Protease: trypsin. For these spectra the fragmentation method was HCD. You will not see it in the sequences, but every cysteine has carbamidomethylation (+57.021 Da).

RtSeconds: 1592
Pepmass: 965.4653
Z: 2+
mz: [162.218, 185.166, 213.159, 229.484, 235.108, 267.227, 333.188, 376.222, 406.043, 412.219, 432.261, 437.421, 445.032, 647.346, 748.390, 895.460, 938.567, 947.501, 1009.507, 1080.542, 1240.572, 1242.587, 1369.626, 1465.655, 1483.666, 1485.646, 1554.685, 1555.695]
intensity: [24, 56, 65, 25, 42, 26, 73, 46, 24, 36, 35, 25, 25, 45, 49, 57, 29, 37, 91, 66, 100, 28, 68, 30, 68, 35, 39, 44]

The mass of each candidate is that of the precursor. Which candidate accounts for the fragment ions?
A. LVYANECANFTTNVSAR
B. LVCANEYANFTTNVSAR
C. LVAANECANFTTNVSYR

LVYANECANFTTNVSAR, candidate A.

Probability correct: 99%
Peak identities:
y11	1240.572
y9	1009.507
y3	333.188
y12	1369.626
y13	1483.666
y10	1080.542
b2	213.159
y8	895.460
a2	185.166
y7	748.390
b3	376.222
y6	647.346
y14 isotope	1555.695
int(YA)	235.108
y14	1554.685
y4	432.261
y13-H2O	1465.655